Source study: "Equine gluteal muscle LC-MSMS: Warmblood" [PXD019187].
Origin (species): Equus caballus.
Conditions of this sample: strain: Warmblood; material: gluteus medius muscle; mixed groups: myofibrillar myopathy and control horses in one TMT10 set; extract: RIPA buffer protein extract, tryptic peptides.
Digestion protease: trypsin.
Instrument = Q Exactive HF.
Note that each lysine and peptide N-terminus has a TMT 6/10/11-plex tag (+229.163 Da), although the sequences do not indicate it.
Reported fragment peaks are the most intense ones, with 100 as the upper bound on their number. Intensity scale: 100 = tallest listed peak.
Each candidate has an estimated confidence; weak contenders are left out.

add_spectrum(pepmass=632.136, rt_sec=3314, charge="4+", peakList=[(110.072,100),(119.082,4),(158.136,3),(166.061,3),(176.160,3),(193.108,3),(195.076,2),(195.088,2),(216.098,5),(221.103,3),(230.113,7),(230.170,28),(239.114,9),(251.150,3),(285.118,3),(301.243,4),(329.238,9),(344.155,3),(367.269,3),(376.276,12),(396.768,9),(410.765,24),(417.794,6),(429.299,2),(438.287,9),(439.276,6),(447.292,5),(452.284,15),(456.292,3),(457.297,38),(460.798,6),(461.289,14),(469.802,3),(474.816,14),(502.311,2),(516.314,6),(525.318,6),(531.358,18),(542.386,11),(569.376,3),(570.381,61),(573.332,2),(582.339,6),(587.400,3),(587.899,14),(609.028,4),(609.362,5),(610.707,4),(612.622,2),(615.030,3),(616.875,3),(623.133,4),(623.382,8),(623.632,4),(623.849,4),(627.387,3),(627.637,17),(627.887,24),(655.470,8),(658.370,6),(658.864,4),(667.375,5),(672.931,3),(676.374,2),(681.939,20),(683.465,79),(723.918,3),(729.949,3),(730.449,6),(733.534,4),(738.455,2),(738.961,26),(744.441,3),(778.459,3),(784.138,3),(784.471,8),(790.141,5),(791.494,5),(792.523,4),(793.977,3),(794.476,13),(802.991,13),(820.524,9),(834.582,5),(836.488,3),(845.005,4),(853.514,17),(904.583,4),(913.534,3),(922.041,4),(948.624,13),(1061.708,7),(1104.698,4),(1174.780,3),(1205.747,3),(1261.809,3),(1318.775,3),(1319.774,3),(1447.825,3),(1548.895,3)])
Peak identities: [(110.072, "imm(H)"), (216.098, "int. NT"), (221.103, "int. HT-H2O"), (230.113, "int. TQ"), (230.170, "whole tag"), (239.114, "int. HT"), (251.150, "int. LH"), (301.243, "a_1+"), (329.238, "b_1+"), (344.155, "int. TQN"), (367.269, "y_2++"), (376.276, "y_1+"), (410.765, "b_5++"), (417.794, "y_3++"), (429.299, "a_2+"), (452.284, "b_6-H2O++"), (457.297, "b_2+"), (461.289, "b_6++"), (474.816, "y_4++"), (516.314, "b_7-H2O++"), (525.318, "b_7++"), (531.358, "y_5++"), (542.386, "a_3+"), (570.381, "b_3+"), (573.332, "b_8-H2O++"), (582.339, "b_8++"), (587.899, "y_6++"), (615.030, "y_12+++"), (627.637, "precursor-H2O++++"), (627.887, "precursor-NH3++++"), (655.470, "a_4+"), (667.375, "b_10-H2O++"), (672.931, "y_8-H2O++"), (676.374, "b_10++"), (681.939, "y_8++"), (683.465, "b_4+"), (723.918, "b_11-H2O++"), (729.949, "y_9-H2O++"), (730.449, "y_9-NH3++"), (733.534, "y_2+"), (738.961, "y_9++"), (794.476, "y_10-NH3++"), (802.991, "y_10++"), (820.524, "b_5+"), (834.582, "y_3+"), (845.005, "y_11-NH3++"), (853.514, "y_11++"), (913.534, "y_12-NH3++"), (922.041, "y_12++"), (948.624, "y_4+"), (1061.708, "y_5+")]
Best candidate: VQLLHTQNTSLINTKK
Probability correct: 0.99
Modified residues: only the fixed ones
Formula: C104[13C]12H200N27[15N]3O31
Explained intensity: 79%